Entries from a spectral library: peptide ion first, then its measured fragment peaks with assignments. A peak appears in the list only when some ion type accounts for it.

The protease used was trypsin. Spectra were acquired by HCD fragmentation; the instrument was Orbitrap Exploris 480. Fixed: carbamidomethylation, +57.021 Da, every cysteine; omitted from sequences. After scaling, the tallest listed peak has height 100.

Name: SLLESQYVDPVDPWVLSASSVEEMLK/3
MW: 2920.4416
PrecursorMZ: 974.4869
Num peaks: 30
129.102 20 y_1-H2O
136.076 100 immonium Y
147.113 15 y_1
159.091 26 immonium W
169.134 15 int(PV-CO)
173.129 13 a_2
185.165 18 int(VL-CO)
197.129 18 int(PV)
201.123 24 b_2
213.160 22 int(VL)
215.139 11 int(LE-CO)
243.134 19 int(LE)
256.145 21 int(PW-CO)
284.140 37 int(PW)
312.156 41 int(VDP)
314.208 13 b_3
391.237 11 y_3
411.225 15 int(VDPV)
427.182 16 int(DPVD)
649.321 16 y_5
748.390 13 y_6
821.405 15 b_7
835.422 15 y_7
920.472 16 b_8
922.454 40 y_8
993.491 21 y_9
1035.500 16 b_9
1080.524 53 y_10
1193.609 48 y_11
1292.680 15 y_12
Conf.: very high

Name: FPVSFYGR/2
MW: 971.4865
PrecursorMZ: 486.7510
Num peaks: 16
120.081 45 immonium F
136.076 65 immonium Y
169.133 42 int(PV-CO)
175.119 7 y_1
197.128 15 int(PV)
217.134 18 a_2
245.129 14 b_2
284.160 4 int(PVS)
378.177 5 y_3-NH3
395.204 6 y_3
413.216 16 y_7^2+
542.271 11 y_4
629.303 100 y_5
710.362 3 y_6-H2O
728.372 61 y_6
825.425 18 y_7
Conf.: very high

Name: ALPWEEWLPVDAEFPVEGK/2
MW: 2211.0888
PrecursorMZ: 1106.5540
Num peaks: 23
120.081 17 immonium F
129.102 10 y_1-H2O
147.113 8 y_1
204.134 11 y_2
256.145 21 int(PW-CO)
284.140 33 int(PW)
326.170 9 int(PVE)
333.177 16 y_3
413.182 38 int(PWE)
445.172 9 int(WEE)
512.238 13 int(PVDAE)
529.298 75 y_5
542.224 43 int(PWEE)
659.303 18 int(PVDAEF)
676.366 23 y_6
728.302 20 int(PWEEW)
841.386 20 int(PWEEWL)
876.447 10 y_8
912.426 11 b_7
991.468 8 y_9
1187.594 100 y_11
1300.680 17 y_12
1486.764 9 y_13
Conf.: very high

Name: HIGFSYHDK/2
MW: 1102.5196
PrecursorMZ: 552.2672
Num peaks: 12
110.071 100 immonium H
120.081 4 immonium F
129.102 14 y_1-H2O
130.086 5 y_1-NH3
136.076 7 immonium Y
147.113 7 y_1
223.156 18 a_2
251.151 8 b_2
262.141 3 y_2
399.199 5 y_3
853.384 12 y_7
966.469 4 y_8
Conf.: very high

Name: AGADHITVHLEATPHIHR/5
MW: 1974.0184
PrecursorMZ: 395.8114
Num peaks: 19
110.071 100 immonium H
129.066 16 b_2
175.119 38 y_1
215.139 11 int(IT)
243.134 8 int(LE)
251.151 11 int(HI)
253.094 8 int(DH)
312.178 29 y_2
330.190 19 y_5^2+
404.219 18 y_10^3+
425.262 40 y_3
471.749 10 y_8-H2O^2+
480.755 9 y_8^2+
562.319 17 y_4
572.790 13 b_11^2+
605.824 12 y_10^2+
659.373 34 y_5
831.465 9 y_7
960.498 8 y_8
Conf.: very high